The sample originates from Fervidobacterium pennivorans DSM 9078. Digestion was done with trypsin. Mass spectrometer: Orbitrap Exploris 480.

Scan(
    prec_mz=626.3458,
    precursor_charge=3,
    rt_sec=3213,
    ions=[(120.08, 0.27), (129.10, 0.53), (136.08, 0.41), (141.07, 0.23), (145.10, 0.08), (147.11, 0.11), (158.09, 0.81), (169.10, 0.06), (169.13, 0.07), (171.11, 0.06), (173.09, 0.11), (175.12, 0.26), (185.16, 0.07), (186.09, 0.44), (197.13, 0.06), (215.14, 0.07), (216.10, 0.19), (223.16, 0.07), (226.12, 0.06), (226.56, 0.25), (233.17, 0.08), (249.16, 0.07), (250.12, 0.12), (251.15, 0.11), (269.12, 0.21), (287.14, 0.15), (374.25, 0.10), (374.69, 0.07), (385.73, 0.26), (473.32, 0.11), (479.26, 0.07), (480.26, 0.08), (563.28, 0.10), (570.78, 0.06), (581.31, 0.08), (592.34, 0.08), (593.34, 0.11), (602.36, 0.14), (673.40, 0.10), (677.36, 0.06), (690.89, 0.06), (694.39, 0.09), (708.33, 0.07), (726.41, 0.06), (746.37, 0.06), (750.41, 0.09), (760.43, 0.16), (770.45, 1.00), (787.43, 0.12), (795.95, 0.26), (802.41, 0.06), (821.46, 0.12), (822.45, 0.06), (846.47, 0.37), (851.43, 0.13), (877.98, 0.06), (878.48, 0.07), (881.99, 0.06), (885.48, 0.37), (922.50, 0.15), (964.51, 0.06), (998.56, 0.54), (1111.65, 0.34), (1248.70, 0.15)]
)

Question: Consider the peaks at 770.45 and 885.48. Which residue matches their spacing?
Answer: Gap of 115.03 observed, consistent with residue mass 115.03 for aspartate (D).

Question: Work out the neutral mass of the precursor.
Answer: It is 1876.016 Da, since (m/z − 1.00728) × 3 gives that value.

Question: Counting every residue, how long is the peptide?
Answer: Residues: 18.

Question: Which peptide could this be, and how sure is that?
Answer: NATAGTLHLLDPAEVAKR
Confidence in the match: confident, 99%

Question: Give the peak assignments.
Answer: 145.10 = int(AT-CO), 158.09 = a2, 169.10 = int(PA), 171.11 = int(VA), 173.09 = int(AT), 175.12 = y1, 186.09 = b2, 197.13 = int(TL-H2O), 215.14 = int(TL), 223.16 = int(LH-CO), 251.15 = int(LH), 269.12 = b3-H2O, 287.14 = b3, 374.25 = y3, 374.69 = b8-H2O 2+, 385.73 = y7 2+, 473.32 = y4, 479.26 = int(HLLD), 602.36 = y5, 673.40 = y6, 760.43 = y14 2+, 770.45 = y7, 787.43 = y15-NH3 2+, 795.95 = y15 2+, 846.47 = y16 2+, 881.99 = y17 2+, 885.48 = y8, 998.56 = y9, 1111.65 = y10, 1248.70 = y11